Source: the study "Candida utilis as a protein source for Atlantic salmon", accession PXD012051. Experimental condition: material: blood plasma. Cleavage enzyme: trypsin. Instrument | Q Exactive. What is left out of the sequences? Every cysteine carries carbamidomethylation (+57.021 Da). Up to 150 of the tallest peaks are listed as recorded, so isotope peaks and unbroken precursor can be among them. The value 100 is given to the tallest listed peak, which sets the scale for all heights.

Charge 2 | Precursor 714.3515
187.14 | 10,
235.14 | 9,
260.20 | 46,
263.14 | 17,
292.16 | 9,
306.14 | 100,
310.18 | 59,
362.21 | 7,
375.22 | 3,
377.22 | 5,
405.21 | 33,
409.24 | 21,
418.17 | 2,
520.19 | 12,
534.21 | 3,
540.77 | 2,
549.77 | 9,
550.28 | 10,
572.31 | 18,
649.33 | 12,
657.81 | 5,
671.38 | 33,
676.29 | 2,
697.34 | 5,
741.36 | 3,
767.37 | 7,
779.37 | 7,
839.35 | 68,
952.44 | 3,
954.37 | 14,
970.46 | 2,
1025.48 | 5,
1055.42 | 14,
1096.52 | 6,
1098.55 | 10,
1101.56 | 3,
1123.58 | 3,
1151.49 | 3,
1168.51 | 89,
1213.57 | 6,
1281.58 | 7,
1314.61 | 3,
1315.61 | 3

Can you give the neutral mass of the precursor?
1426.688 Da, where the mass equals 2 times (m/z − 1.00728).

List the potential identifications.
ITDYRPCFDIK
Estimated confidence: almost certain

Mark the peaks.
1168.51: b9, 260.20: y2, 649.33: b5, 520.19: int(PCFD), 1098.55: y8, 187.14: a2, 549.77: y8++, 1281.58: b10, 779.37: y6, 1213.57: y9, 657.81: y10++, 1315.61: y10 isotope, 375.22: y3, 1314.61: y10, 1151.49: b9-NH3, 540.77: y8-H2O++

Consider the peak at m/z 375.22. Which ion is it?
The peak at m/z 375.22 comes from y3, that is, the last 3 residues (DIK), charge 1+.

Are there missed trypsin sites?
None present.

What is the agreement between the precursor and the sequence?
The expected m/z is 714.3530, making the error -2.1 ppm.